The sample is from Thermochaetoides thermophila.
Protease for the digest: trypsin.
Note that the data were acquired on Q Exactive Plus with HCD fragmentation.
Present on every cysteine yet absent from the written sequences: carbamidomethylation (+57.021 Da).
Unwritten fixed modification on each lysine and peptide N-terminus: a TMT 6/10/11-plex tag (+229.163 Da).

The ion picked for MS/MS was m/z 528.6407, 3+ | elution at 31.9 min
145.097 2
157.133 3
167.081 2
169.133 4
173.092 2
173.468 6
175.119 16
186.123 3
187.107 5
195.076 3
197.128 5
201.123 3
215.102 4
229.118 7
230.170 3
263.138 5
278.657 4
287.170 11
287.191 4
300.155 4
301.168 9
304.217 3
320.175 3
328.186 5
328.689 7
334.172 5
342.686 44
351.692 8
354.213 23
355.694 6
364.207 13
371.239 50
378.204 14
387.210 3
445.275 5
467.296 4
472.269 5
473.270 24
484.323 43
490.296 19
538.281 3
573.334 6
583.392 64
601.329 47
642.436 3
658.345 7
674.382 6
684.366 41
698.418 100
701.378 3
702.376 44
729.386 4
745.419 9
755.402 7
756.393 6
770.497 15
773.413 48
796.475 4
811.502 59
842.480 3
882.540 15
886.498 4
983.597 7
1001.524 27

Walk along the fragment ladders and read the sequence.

Precursor at m/z 528.6407 and 3+, hence neutral mass 1582.900 Da.

From a start of water plus a proton (19.018), the y ions read from the C-terminal end:
y1 175.119: +156.101 = R
y3 371.239: +196.120 = possibly P + V (order not shown)
y4 484.323: +113.084 = L/I
y5 583.392: +99.069 = V
y6 698.418: +115.026 = D
y7 811.502: +113.084 = L/I
y8 882.540: +71.038 = A
From the final y ion to the full peptide (MH+): 701.37 = a stretch that the mass alone does not identify

From the N-terminus, the b series, with one proton (1.007) as its origin:
b1 287.191: +286.184 = G with the terminal +229.16
b2 473.270: +186.079 = W
b3 601.329: +128.059 = Q
b4 702.376: +101.047 = T
b5 773.413: +71.037 = A
b6 886.498: +113.085 = L/I
b7 1001.524: +115.026 = D

Reading, N- to C-terminus: GWQTALDVL[196.120 Da]R (unresolved stretches are given as masses). Leu and Ile weigh the same, so both are written L.

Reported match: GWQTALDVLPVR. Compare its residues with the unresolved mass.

Gap 196.120 -> PV (196.121)
Whole peptide: calculated 1582.903 Da, measured 1582.900.

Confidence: firm
Fragment ions: y6 698.418, y5 583.392, y7 811.502, y3 371.239, b5 773.413, b3 601.329, b4 702.376, y4 484.323, b4-18 684.366, b7 1001.524, b2 473.270, y3-17 354.213, y1 175.119, y8 882.540, a5 745.419, b5-18 755.402, int LD 229.118, b5-17 756.393, a3 573.334, a4 674.382, int LDV 328.186, a2 445.275, int DV-28 187.107, int PV 197.128, y4-17 467.296, b6 886.498, int ALD 300.155, b1 287.191, int PV-28 169.133, int DV 215.102, y3^2 186.123, intact tag 230.170, int LD-28 201.123, int TA 173.092, int TA-28 145.097